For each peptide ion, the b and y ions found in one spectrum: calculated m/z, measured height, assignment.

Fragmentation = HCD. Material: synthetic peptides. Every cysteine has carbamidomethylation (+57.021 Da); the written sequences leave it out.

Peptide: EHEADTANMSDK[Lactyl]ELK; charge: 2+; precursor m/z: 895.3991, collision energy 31
[147.113,33] y1;[260.197,16] y2;[267.109,100] b2;[389.239,6] y3;[396.151,60] b3;
[461.731,3] y7++;[467.188,16] b4;[582.215,19] b5;[589.356,25] y4;[704.383,12] y5;
[754.300,3] b7;[791.415,16] y6;[822.346,4] b14++;[830.878,12] y14++;[868.343,2] b8;
[922.455,2] y7;[999.384,9] b9;[1036.498,21] y8;[1086.416,2] b10;[1107.535,19] y9;
[1201.443,3] b11;[1208.583,19] y10;[1323.610,22] y11;[1394.647,25] y12;[1401.559,1] b12;
[1523.689,20] y13

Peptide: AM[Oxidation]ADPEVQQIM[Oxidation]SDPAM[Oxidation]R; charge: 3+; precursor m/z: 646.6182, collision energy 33
[175.119,75] y1;[219.080,52] b2;[245.626,12] y4++;[405.144,34] b4;[476.715,24] y8++;
[490.244,100] y4;[631.239,38] b6;[692.303,53] y6;[730.308,38] b7;[839.339,39] y7;
[952.423,22] y8

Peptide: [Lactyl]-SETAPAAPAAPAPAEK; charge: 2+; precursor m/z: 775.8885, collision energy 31
[147.113,11] y1;[160.060,5] b1;[276.155,3] y2;[289.103,22] b2;[347.193,2] y3;
[390.151,36] b3;[426.235,15] y9++;[444.245,50] y4;[461.188,23] b4;[461.753,8] y10++;
[497.272,1] y11++;[515.282,1] y5;[545.798,11] y12++;[558.241,10] b5;[612.335,61] y6;
[629.278,1] b6;[683.372,15] y7;[700.315,2] b7;[754.409,5] y8;[851.462,100] y9;
[922.499,15] y10;[939.442,1] b10;[993.536,5] y11;[1090.589,90] y12;[1262.674,2] y14

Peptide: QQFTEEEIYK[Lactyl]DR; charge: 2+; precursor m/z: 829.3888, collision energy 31
[175.119,100] y1;[257.124,31] b2;[290.146,13] y2;[404.193,13] b3;[490.262,15] y3;
[505.241,3] b4;[577.272,2] y8++;[653.325,44] y4;[701.330,39] y10++;[763.326,5] b6;
[765.360,13] y11++;[766.409,26] y5;[895.452,33] y6;[1005.452,9] b8;[1024.495,37] y7;
[1153.537,17] y8;[1254.585,25] y9;[1368.632,2] b10;[1401.653,48] y10;[1483.659,6] b11

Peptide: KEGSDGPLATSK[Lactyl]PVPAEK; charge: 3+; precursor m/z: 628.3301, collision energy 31
[147.113,40] y1;[258.145,9] b2;[276.155,9] y2;[315.166,4] b3;[320.687,10] y6++;
[336.153,5] b7++;[392.695,6] b8++;[402.198,2] b4;[420.745,10] y7++;[444.245,88] y4;
[464.261,6] y8++;[478.738,2] b10++;[517.225,7] b5;[522.254,1] b11++;[543.314,3] y5;
[550.303,2] y10++;[574.247,17] b6;[622.312,2] b12++;[640.366,100] y6;[670.838,1] b13++;
[671.299,1] b7;[720.372,2] b14++;[784.384,20] b8;[804.417,1] b16++;[840.483,8] y7;
[927.515,11] y8;[956.468,8] b10;[1028.562,5] y9;[1043.500,7] b11;[1099.599,4] y10;
[1243.616,1] b12